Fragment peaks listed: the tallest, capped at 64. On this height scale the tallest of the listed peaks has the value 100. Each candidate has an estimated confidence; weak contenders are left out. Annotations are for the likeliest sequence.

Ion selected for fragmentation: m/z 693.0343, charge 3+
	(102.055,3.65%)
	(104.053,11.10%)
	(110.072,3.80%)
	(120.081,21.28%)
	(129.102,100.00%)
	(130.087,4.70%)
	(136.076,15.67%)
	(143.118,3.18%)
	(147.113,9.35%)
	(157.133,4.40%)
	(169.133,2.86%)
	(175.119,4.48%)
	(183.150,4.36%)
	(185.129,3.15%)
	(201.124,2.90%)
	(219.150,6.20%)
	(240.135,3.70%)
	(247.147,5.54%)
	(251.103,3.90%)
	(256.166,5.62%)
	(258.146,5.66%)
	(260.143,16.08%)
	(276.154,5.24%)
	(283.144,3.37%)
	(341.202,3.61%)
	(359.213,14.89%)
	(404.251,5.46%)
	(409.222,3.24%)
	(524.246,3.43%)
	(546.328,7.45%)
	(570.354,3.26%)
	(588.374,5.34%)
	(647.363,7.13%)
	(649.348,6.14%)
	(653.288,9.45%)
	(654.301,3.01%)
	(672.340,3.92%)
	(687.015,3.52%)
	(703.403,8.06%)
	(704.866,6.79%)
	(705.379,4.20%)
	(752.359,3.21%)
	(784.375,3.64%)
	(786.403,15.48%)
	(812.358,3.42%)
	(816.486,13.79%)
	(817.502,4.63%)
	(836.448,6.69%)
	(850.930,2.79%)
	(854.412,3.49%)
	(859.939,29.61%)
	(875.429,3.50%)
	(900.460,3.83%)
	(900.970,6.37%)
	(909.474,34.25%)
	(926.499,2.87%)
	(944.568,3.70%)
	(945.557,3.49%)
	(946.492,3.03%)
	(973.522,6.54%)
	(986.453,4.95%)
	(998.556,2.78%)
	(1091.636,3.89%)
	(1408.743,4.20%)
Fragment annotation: 147.11 y1; 276.15 y2; 404.25 y3; 588.37 y5; 703.40 y6; 816.49 y7; 546.33 y9 2+; 647.36 y11 2+; 1408.74 y12; 704.87 y12 2+; 786.40 y13 2+; 859.94 y14 2+; 909.47 y15 2+; 973.52 y16 2+; 649.35 y16 3+; 260.14 b2; 359.21 b3; 784.38 b6; 129.10 y1-H2O; 130.09 y1-NH3; 258.15 y2-H2O; 850.93 y14-H2O 2+; 900.46 y15-H2O 2+; 900.97 y15-NH3 2+; 341.20 b3-H2O; 157.13 internal-AL-CO; 185.13 internal-AL; 219.15 internal-VF-CO; 247.15 internal-VF; 102.06 imm(E); 104.05 imm(M); 120.08 imm(F); 136.08 imm(Y)
Assignment: MKVFYDSDFKLDALKEK
How sure: very high
Mods: none | Mass error: +10.1 ppm | Intensity explained: 77% | Backbone bonds with an ion: 13 of 16 | From protein: Ketol-acid reductoisomerase (NADP(+)) (ilvC, Q6LZH4) | Residues: 1-17 | Taxon: Methanococcus maripaludis | Order not fixed by the main ion series: S7-D8, F9-K10, A13-L14
Likely also present: IMGHRQPGEDYKTVHPPLEEMDFVEDYAR, 5+, precursor 692.73. Ions: 175.12 y1; 409.22 y3; 524.25 y4; 653.29 y5; 752.36 y6

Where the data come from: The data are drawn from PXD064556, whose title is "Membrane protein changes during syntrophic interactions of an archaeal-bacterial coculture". Species listed for the study: Nitratidesulfovibrio vulgaris str. Hildenborough and Methanococcus maripaludis S2. Recorded for this sample: treatment: monoculture; material: whole cells; medium: CCMA medium, anaerobic, 37 °C; time: stationary phase. Proteins were digested with trypsin. Which instrument and fragmentation? Orbitrap Exploris 480 and HCD.